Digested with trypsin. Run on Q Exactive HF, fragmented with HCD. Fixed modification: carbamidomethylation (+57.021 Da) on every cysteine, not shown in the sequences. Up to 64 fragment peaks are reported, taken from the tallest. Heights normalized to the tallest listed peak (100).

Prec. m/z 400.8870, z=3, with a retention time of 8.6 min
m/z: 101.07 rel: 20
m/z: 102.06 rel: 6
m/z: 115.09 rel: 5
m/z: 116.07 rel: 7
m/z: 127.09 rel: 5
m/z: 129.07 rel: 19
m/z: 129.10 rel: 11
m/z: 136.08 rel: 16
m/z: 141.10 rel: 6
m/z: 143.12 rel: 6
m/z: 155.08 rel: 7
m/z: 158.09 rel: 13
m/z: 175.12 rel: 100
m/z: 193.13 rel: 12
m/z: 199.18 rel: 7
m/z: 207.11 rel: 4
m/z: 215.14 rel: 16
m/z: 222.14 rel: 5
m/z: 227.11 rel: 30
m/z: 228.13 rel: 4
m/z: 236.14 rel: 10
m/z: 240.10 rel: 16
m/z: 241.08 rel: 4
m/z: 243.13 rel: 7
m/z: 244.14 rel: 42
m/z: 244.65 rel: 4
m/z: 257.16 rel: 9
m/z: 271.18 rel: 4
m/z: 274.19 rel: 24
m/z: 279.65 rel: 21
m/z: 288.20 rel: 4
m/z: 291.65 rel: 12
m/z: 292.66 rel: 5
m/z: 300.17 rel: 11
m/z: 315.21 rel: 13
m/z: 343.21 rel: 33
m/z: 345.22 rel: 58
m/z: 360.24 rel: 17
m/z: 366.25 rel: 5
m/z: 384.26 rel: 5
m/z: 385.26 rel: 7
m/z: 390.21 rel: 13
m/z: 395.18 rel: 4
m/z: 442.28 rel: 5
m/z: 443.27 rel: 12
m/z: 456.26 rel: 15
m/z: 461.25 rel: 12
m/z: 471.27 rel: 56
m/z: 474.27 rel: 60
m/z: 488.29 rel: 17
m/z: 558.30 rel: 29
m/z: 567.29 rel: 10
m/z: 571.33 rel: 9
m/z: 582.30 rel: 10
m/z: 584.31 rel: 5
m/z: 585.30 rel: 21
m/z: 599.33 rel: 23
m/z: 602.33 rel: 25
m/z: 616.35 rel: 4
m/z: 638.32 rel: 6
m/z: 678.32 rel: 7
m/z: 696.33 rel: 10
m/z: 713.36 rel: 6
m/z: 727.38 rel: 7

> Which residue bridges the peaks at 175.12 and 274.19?
Difference 99.07, in line with valine (V) (residue mass 99.07).

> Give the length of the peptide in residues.
It contains 10 residues.

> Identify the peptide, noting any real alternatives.
SRVQQQEAVR
ID confidence: firm, 99%

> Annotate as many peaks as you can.
imm. Q	101.07
imm. E	102.06
y1-NH3	158.09
y1	175.12
b2-NH3	227.11
VQ internal	228.13
b4++	236.14
b2	244.14
y2-NH3	257.16
y2	274.19
b5-NH3++	291.65
y5-H2O++	292.66
b5++	300.17
a3	315.21
b3	343.21
y3	345.22
a4	443.27
y4-H2O	456.26
b4	471.27
y4	474.27
a5	571.33
b5-NH3	582.30
y5-H2O	584.31
y5-NH3	585.30
b5	599.33
y5	602.33
y6-NH3	713.36
b6	727.38

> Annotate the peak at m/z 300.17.
m/z 300.17 corresponds to b5++, i.e. the first 5 residues (SRVQQ), charge 2+.

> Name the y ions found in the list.
y1, y2, y3, y4 and y5.

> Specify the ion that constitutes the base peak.
m/z 175.12 is due to y1, that is, the last residue (R), charge 1+.